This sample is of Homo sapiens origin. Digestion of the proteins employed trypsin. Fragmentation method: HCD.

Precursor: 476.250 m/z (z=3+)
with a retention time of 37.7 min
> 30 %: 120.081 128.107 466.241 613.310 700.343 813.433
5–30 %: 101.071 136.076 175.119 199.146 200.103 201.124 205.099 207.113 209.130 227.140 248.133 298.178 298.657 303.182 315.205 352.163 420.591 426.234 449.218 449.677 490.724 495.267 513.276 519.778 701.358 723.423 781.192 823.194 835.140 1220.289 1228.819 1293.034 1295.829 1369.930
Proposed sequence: (+42.01)-LAAQSTLSFYQR
Match probability: 99%
Also possible: none
Modified residues: acetylation on the N-terminus; From protein: Thyroglobulin (TG, P01266); Protein positions: 996-1007; Residues whose order the peaks leave open: L1-A2
Explained peaks:
700.343 y5
466.241 y3
613.310 y4
120.081 imm(F)
128.107 a1
813.433 y6
201.124 internal-LS
175.119 y1
426.234 b4
227.140 b2
209.130 b2-H2O
298.178 b3
136.076 imm(Y)
199.146 a2
101.071 imm(Q)
303.182 y2
513.276 b5
200.103 internal-AQ
449.218 y3-NH3